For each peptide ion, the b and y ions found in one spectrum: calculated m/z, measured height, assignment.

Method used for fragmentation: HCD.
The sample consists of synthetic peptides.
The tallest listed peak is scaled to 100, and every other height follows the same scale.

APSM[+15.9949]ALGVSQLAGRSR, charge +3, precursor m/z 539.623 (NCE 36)
169.097 18 b2+
175.119 11 y1+
256.129 7 b3+
262.151 4 y2+
394.230 4 y7++
403.165 11 b4+
437.746 11 y8++
475.274 1 y4+
487.281 6 y9++
515.791 76 y10++
546.311 6 y5+
572.333 62 y11++
607.852 100 y12++
659.395 6 y6+
678.359 2 b14++
681.370 21 y13++
724.886 53 y14++
773.412 6 y15++
874.485 8 y8+
1030.575 4 y10+

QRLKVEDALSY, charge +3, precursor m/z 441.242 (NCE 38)
182.081 100 y1+
269.113 24 y2+
285.167 8 b2+
313.211 2 b5++
377.732 12 b6++
398.251 9 b3+
435.246 5 b7++
470.764 6 b8++
526.346 12 b4+
625.414 8 b5+
754.457 15 b6+
869.484 15 b7+
940.521 7 b8+

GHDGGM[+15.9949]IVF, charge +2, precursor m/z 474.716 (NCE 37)
166.086 30 y1+
195.088 10 b2+
212.582 1 b5++
265.155 6 y2+
286.100 16 b6++
310.115 7 b3+
367.136 3 b4+
424.158 28 b5+
571.193 100 b6+
684.277 30 b7+
783.345 1 b8+

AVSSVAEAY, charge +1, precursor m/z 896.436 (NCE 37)
171.113 100 b2+
182.081 19 y1+
253.118 15 y2+
258.145 33 b3+
345.177 35 b4+
444.245 4 b5+
515.282 2 b6+
644.325 1 b7+

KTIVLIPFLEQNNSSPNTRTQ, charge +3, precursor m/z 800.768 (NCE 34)
147.076 100 y1+
172.121 3 b3++
230.150 4 b2+
248.124 9 y2+
358.688 13 y6++
383.265 7 b7++
404.225 7 y3+
442.302 10 b4+
505.273 11 y4+
555.386 21 b5+
619.316 9 y5+
668.471 49 b6+
716.369 65 y6+
803.401 26 y7+
890.433 24 y8+
912.592 14 b8+
1004.476 12 y9+
1118.518 8 y10+
1246.577 6 y11+

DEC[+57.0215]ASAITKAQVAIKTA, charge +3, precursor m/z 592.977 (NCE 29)
191.103 20 y2+
245.077 57 b2+
319.198 38 y3+
405.107 46 b3+
432.282 13 y4+
465.293 10 y9++
476.145 11 b4+
503.319 20 y5+
515.816 28 y10++
563.177 5 b5+
572.358 36 y11++
602.387 14 y6+
607.877 35 y12++
634.214 4 b6+
651.393 100 y13++
686.912 70 y14++
730.446 12 y7+
766.927 58 y15++
801.483 11 y8+
929.578 6 y9+
1030.625 10 y10+
1175.536 3 b11+

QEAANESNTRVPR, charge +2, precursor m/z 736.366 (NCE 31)
175.119 12 y1+
258.108 17 b2+
272.172 41 y2+
329.146 12 b3+
371.240 27 y3+
400.183 11 b4+
415.236 29 y7++
607.815 100 y11++
643.268 12 b6+
672.337 16 y12++
829.464 11 y7+
1200.560 10 b11+

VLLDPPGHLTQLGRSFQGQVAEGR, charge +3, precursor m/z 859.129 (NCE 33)
175.119 13 y1+
213.160 50 b2+
232.140 27 y2+
326.244 5 b3+
432.220 5 y4+
441.271 6 b4+
646.329 7 y12++
702.871 5 y13++
716.369 6 y7+
766.900 6 y14++
817.424 19 y15++
844.427 4 y8+
873.966 22 y16++
942.495 8 y17++
971.006 15 y18++
991.496 6 y9+
1019.532 41 y19++
1068.059 100 y20++
1078.528 6 y10+

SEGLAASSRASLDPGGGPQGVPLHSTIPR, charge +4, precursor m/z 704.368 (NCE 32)
175.119 5 y1+
217.082 7 b2+
272.172 18 y2+
274.103 13 b3+
355.701 20 y6++
385.256 3 y3+
387.187 4 b4+
412.243 3 y7++
434.582 7 y12+++
458.225 4 b5+
460.769 51 y8++
465.736 1 b10++
486.303 6 y4+
509.252 2 b11++
510.303 3 y9++
523.955 37 y16+++
529.262 2 b6+
538.814 5 y10++
562.297 2 y17+++
573.336 25 y5+
602.844 1 y11++
623.307 5 b13++
651.370 20 y12++
671.833 1 b14++
679.881 8 y13++
708.391 8 y14++
710.394 14 y6+
733.726 2 y22+++
736.902 10 y15++
757.366 3 b17++
762.737 6 y23+++
785.428 56 y16++
786.416 34 y24+++
810.095 3 y25+++
823.478 5 y7+
842.942 4 y17++
859.427 7 b9+
898.432 3 b20++
920.531 100 y8+
930.464 3 b10+
1017.496 3 b11+
1019.600 4 y9+
1076.621 11 y10+
1130.580 2 b12+
1204.680 3 y11+
1215.604 2 b26++
1245.607 16 b13+
1301.732 2 y12+